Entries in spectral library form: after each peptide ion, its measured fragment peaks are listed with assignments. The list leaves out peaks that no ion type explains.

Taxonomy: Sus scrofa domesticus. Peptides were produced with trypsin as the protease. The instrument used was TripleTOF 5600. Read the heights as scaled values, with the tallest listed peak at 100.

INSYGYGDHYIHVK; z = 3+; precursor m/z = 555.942
```
> m/z 130.084 I 15 = y1-NH3
> m/z 136.077 I 21 = Imm-Y
> m/z 147.113 I 15 = y1
> m/z 211.106 I 22 = b2-NH3
> m/z 228.131 I 19 = b2
> m/z 246.181 I 19 = y2
> m/z 383.239 I 23 = y3
> m/z 473.180 I 17 = internal-YGDH
> m/z 496.328 I 22 = y4
> m/z 676.318 I 23 = y11++
> m/z 711.335 I 12 = y12-NH3++
> m/z 767.842 I 12 = y13-H2O++
> m/z 796.448 I 15 = y6
> m/z 968.492 I 34 = y8
> m/z 1188.585 I 100 = y10
> m/z 1438.684 I 93 = y12
> m/z 1535.699 I 27 = y13-NH3
> m/z 1552.710 I 70 = y13
> m/z 1665.812 I 37 = precursor
```
Assignment confidence: 0.90

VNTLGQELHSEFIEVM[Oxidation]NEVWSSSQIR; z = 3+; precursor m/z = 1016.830
```
> m/z 214.122 I 9 = b2
> m/z 216.099 I 6 = internal-NT
> m/z 297.157 I 5 = b3-H2O
> m/z 315.169 I 12 = b3
> m/z 391.130 I 6 = internal-M[Oxidation]NE
> m/z 490.198 I 6 = internal-EVM[Oxidation]N
> m/z 503.292 I 8 = y4
> m/z 590.326 I 12 = y5
> m/z 677.349 I 33 = y6
> m/z 863.434 I 100 = y7
> m/z 962.503 I 66 = y8
> m/z 992.530 I 5 = b9
> m/z 1091.548 I 19 = y9
> m/z 1191.580 I 7 = b11-NH3
> m/z 1205.596 I 14 = y10
> m/z 1208.576 I 7 = b11
> m/z 1288.631 I 15 = y11-CH4SO
> m/z 1352.650 I 5 = y11
> m/z 1355.656 I 6 = b12
> m/z 1451.683 I 6 = y12
> m/z 1468.735 I 6 = b13
```
Assignment confidence: 0.99

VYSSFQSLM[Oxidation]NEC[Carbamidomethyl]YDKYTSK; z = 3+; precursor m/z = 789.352
```
> m/z 136.075 I 89 = Imm-Y
> m/z 235.145 I 100 = a2
> m/z 263.138 I 36 = b2
> m/z 741.381 I 22 = y6
> m/z 782.355 I 34 = b7-NH3
> m/z 783.355 I 49 = precursor-H2O+++
> m/z 827.867 I 25 = y13++
> m/z 904.445 I 28 = y7
> m/z 965.417 I 31 = y15++
> m/z 1008.945 I 22 = y16++
> m/z 1064.484 I 22 = y8
> m/z 1307.578 I 19 = y10
> m/z 1454.623 I 22 = y11
> m/z 2103.916 I 80 = y17
> m/z 2266.964 I 19 = y18
```
Assignment confidence: 0.99